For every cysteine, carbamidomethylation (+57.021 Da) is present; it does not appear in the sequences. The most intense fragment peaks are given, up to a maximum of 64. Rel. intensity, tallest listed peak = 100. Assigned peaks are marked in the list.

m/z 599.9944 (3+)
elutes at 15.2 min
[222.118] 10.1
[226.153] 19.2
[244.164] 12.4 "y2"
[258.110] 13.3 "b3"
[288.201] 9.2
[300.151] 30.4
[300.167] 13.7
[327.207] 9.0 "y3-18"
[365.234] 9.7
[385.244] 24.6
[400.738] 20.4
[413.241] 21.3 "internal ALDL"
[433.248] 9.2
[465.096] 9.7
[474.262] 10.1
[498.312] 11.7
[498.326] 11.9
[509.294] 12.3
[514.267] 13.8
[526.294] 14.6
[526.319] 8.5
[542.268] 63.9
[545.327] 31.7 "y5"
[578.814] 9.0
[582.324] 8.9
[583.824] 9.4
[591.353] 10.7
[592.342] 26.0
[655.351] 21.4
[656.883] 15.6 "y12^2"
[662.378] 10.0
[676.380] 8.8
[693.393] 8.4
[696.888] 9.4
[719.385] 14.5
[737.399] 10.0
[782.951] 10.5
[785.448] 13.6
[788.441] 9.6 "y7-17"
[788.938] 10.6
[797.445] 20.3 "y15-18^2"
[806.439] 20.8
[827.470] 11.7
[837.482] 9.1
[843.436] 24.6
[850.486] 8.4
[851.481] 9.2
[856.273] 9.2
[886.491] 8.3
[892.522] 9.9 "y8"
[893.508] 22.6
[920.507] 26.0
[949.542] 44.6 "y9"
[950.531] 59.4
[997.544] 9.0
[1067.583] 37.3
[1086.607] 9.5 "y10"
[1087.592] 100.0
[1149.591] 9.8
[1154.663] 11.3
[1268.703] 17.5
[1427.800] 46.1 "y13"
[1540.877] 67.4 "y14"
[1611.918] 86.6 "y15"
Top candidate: GEALDLLHGSLFLSTPK 0.99
Elemental formula: C82H132N20O25
Theoretical neutral mass: 1796.9672 Da
Precursor error: -3.3 ppm
Cleavages seen: 9 of 16
Protein's organism: Mus musculus
Neutral mass: 1796.961 Da
Order taken from the database: G1-E2, S10-F12, L13-T15, P16-K17

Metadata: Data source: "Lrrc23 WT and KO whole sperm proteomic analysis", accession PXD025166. The sample was prepared from Mus musculus. Sample conditions: material: sperm; genotype: wild type; extract: urea lysate, trypsin digest. The protease here was trypsin. Measurements were performed with timsTOF Pro as the instrument.